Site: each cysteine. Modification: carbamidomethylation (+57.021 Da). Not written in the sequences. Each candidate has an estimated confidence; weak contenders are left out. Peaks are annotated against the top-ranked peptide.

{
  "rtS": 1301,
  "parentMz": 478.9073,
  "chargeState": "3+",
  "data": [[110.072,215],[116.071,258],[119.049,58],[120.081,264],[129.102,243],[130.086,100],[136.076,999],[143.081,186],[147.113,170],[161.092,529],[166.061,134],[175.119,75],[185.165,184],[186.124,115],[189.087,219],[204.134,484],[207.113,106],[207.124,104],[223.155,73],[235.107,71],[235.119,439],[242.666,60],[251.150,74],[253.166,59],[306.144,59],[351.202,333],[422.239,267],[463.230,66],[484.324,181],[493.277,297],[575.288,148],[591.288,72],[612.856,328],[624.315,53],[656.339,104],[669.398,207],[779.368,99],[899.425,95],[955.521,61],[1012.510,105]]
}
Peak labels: 110.072 -> immonium H | 120.081 -> immonium F | 129.102 -> y1-H2O | 130.086 -> y1-NH3 | 136.076 -> immonium Y | 143.081 -> internal-AA | 147.113 -> y1 | 161.092 -> a2 | 186.124 -> y2-H2O | 189.087 -> b2 | 204.134 -> y2 | 207.113 -> internal-AY-CO | 207.124 -> internal-PH-CO | 223.155 -> internal-HL-CO | 235.107 -> internal-AY | 235.119 -> internal-PH | 251.150 -> internal-HL | 306.144 -> internal-AYA | 351.202 -> y3 | 422.239 -> y4 | 463.230 -> internal-PHLD | 493.277 -> y5 | 575.288 -> y11++ | 591.288 -> internal-PHLDGA | 656.339 -> y6 | 779.368 -> b8 | 899.425 -> y9 | 1012.510 -> y10
Candidate: TSPHLDGAYAAFGK
Confidence in the match: 0.99
Modifications: none
Elemental formula: C65H95N17O20
Mass error: +4.3 ppm
Cleavages seen: 10 of 13
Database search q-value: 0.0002
From protein: Peptidyl-prolyl cis-trans isomerase (ppiB, C7G6M5)
Location: 113-126
Protein's organism: Roseburia intestinalis
Stretches of unproven order: T1-S2, D6-A8

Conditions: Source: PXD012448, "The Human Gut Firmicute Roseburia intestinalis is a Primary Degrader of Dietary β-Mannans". organism=Roseburia intestinalis L1-82. Recorded for this sample: strain: L1-82; genome: PRJNA30005; medium: YCFA with 0.5% acetylated galactoglucomannan; time: mid-exponential phase. The digesting enzyme was trypsin. How were the spectra acquired? On Q Exactive, using HCD.